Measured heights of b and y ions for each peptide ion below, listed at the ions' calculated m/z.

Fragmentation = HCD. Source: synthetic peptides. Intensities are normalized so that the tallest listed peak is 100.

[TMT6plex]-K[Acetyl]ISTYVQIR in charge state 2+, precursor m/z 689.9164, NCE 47
175.119 88 y1
288.203 20 y2
400.276 100 b1
416.262 6 y3
513.360 35 b2
600.392 27 b3
678.393 6 y5
701.440 27 b4
779.441 5 y6
864.503 11 b5
866.473 8 y7
979.557 5 y8

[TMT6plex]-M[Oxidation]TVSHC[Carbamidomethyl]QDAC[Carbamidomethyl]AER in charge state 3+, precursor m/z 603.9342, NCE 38
175.119 52 y1
304.162 9 y2
375.199 17 y3
377.206 6 b1
401.210 20 b5(2+)
478.253 15 b2
481.225 14 b6(2+)
505.195 13 y8(2+)
535.229 32 y4
545.255 5 b7(2+)
573.724 37 y9(2+)
577.322 16 b3
602.768 20 b8(2+)
606.266 100 y5
617.240 12 y10(2+)
638.287 9 b9(2+)
664.354 57 b4
666.775 21 y11(2+)
717.298 7 y12(2+)
718.302 5 b10(2+)
721.293 84 y6
801.413 14 b5
849.352 82 y7
1009.383 88 y8
1146.442 5 y9
1233.474 8 y10

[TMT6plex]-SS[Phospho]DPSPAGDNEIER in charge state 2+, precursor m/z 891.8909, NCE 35
175.119 20 y1
304.162 3 y2
317.202 13 b1
417.246 9 y3
484.201 4 b2
500.738 2 y9(2+)
546.288 2 y4
599.228 34 b3
660.331 39 y5
775.358 2 y6
783.312 3 b5
832.380 6 y7
903.417 2 y8
951.402 2 b7
1000.469 13 y9
1087.501 3 y10
1123.451 3 b9
1184.554 100 y11
1299.581 5 y12

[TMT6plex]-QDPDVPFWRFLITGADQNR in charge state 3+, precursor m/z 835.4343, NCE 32
175.119 6 y1
289.162 1 y2
358.229 9 b1
417.220 32 y3
473.256 66 b2
660.306 4 y6
685.335 57 b4
685.856 6 b9(2+)
759.391 2 b10(2+)
761.354 7 y7
784.404 13 b5
815.933 3 b11(2+)
860.950 9 y14(2+)
872.475 5 b12(2+)
874.438 6 y8
910.484 100 y15(2+)
922.998 2 b13(2+)
951.509 2 b14(2+)
987.028 3 b15(2+)
987.522 5 y9
1016.524 52 y17(2+)
1028.525 3 b7
1044.541 20 b16(2+)
1074.037 4 y18(2+)
1108.571 2 b17(2+)
1134.590 4 y10
1165.592 3 b18(2+)

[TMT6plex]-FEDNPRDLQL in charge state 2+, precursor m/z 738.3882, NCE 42
132.102 6 y1
260.160 6 y2
373.245 1 y3
377.239 30 b1
494.756 10 b6(2+)
506.281 27 b2
552.270 35 b7(2+)
608.812 2 b8(2+)
621.308 100 b3
644.373 5 y5
672.841 5 b9(2+)
735.351 63 b4
741.425 30 y6
855.468 49 y7
970.495 9 y8
1099.538 7 y9

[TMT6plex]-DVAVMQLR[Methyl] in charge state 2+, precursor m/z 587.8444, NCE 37
189.135 100 y1
302.219 28 y2
345.197 37 b1
444.266 13 b2
515.303 34 b3
561.318 7 y4
614.371 54 b4
660.386 8 y5
731.423 15 y6
745.412 27 b5
830.492 27 y7
873.470 25 b6
986.554 7 b7

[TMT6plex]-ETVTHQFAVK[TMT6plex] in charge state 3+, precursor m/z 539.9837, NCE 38
359.213 8 b1
376.276 85 y1
399.221 41 b5(2+)
460.260 20 b2
463.251 83 b6(2+)
475.344 60 y2
479.787 6 y6(2+)
530.311 1 y7(2+)
536.785 19 b7(2+)
546.381 87 y3
559.329 39 b3
572.303 9 b8(2+)
621.838 2 b9(2+)
660.377 100 b4
693.450 84 y4
797.435 23 b5
821.508 14 y5
925.494 1 b6
958.567 1 y6

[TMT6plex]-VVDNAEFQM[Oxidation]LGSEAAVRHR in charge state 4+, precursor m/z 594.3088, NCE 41
175.119 97 y1
312.178 18 y2
319.696 3 y5(2+)
329.239 47 b1
355.214 20 y6(2+)
419.736 4 y7(2+)
428.307 32 b2
463.252 7 y8(2+)
468.279 2 y3
491.762 52 y9(2+)
543.334 83 b3
548.305 51 y10(2+)
621.822 13 y11(2+)
657.377 100 b4
685.852 5 y12(2+)
709.422 4 y6
728.414 55 b5
759.386 6 y13(2+)
857.457 48 b6
982.518 3 y9
1004.525 5 b7

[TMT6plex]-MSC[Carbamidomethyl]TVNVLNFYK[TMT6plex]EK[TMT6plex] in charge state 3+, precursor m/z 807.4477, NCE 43
361.211 56 b1
376.276 100 y1
431.792 7 y3(2+)
448.243 41 b2
505.318 48 y2
513.323 12 y4(2+)
586.858 9 y5(2+)
608.273 48 b3
643.879 7 y6(2+)
700.421 6 y7(2+)
709.321 94 b4
806.977 67 y9(2+)
808.389 64 b5
862.576 20 y3
922.432 98 b6
1021.501 28 b7
1025.640 15 y4
1134.585 8 b8
1172.708 5 y5
1248.628 7 b9
1286.751 13 y6
1399.835 8 y7

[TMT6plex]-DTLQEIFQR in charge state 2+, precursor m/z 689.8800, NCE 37
175.119 47 y1
303.178 8 y2
345.197 33 b1
446.245 23 b2
450.246 10 y3
559.329 31 b3
563.330 30 y4
687.387 38 b4
692.373 9 y5
816.430 100 b5
820.431 12 y6
929.514 36 b6
933.515 13 y7
1034.563 45 y8
1076.583 14 b7
1204.641 10 b8

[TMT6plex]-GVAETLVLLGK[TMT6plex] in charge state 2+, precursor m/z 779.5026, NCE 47
287.192 78 b1
376.276 28 y1
386.260 72 b2
433.297 53 y2
457.297 48 b3
546.381 31 y3
586.340 84 b4
659.465 14 y4
687.387 100 b5
758.534 10 y5
800.472 80 b6
899.540 38 b7
972.665 2 y7
1012.624 11 b8
1125.708 2 b9

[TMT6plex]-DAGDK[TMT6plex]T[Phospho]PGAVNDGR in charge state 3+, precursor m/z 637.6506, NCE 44
175.119 24 y1
232.140 100 y2
345.197 25 b1
347.167 3 y3
416.234 6 b2
461.210 4 y4
473.274 12 b5(2+)
560.279 3 y5
588.283 38 b4
631.316 4 y6
640.818 1 b8(2+)
662.335 1 y10(2+)
688.337 6 y7
782.892 1 b11(2+)
785.390 33 y8

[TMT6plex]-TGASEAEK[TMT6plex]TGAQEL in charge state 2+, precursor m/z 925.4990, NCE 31
132.102 1 y1
331.218 21 b1
388.239 9 b2
389.203 2 y3
459.276 17 b3
546.308 9 b4
616.848 23 b8(2+)
618.309 3 y6
667.372 27 b9(2+)
675.351 20 b5
695.883 21 b10(2+)
731.401 42 b11(2+)
746.388 9 b6
795.430 65 b12(2+)
859.952 100 b13(2+)
875.431 18 b7
975.567 17 y7
1104.610 6 y8
1175.647 11 y9
1304.690 3 y10
1333.736 2 b9
1390.758 1 b10
1391.722 7 y11
1461.795 3 b11
1462.759 3 y12
1519.780 7 y13

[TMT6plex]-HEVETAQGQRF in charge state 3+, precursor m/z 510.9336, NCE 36
166.086 6 y1
184.118 5 b1(2+)
248.639 34 b2(2+)
298.174 19 b3(2+)
322.187 5 y2
353.685 4 y6(2+)
362.695 21 b4(2+)
367.229 52 b1
404.209 29 y7(2+)
413.219 10 b5(2+)
450.246 4 y3
496.272 100 b2
507.267 53 y4
595.340 44 b3
635.326 56 y5
706.363 45 y6
724.383 38 b4
807.411 50 y7
825.430 9 b5
896.468 7 b6
936.453 26 y8